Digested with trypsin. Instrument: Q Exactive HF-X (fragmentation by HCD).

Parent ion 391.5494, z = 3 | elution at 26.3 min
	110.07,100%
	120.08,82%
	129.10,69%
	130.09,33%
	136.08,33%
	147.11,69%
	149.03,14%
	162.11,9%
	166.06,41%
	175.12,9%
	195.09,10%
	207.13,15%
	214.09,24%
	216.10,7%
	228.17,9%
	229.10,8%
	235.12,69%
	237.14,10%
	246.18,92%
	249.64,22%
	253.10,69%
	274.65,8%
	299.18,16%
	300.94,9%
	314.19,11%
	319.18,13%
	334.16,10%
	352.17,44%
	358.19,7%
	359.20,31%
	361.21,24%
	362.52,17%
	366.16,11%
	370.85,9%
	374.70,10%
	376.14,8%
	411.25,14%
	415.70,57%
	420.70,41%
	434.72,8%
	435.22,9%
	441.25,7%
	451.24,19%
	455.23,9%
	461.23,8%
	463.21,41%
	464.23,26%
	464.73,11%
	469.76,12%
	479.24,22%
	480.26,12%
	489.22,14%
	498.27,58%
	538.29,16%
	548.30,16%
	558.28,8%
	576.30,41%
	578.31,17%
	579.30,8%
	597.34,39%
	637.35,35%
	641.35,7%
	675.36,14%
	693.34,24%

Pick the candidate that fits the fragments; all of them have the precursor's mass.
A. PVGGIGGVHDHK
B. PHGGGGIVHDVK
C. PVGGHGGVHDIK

PHGGGGIVHDVK, choice B. b and y ions matched in the spectrum: 2 for A, 15 for B and 2 for C.

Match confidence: confident, 99%
Peak labels:
H immonium 110.07
y1-H2O 129.10
y1-NH3 130.09
y1 147.11
int HG 195.09
a2 207.13
y2-H2O 228.17
int GGGG 229.10
b2 235.12
int VH 237.14
y2 246.18
y4²⁺ 249.64
int HD 253.10
y5²⁺ 299.18
int VHD 352.17
y11³⁺ 359.20
y3 361.21
a6 435.22
y9²⁺ 441.25
b10-H2O²⁺ 455.23
b6 463.21
b10²⁺ 464.23
y10²⁺ 469.76
y4 498.27
y11²⁺ 538.29
a7 548.30
b7-H2O 558.28
b7 576.30
y5 597.34
b8 675.36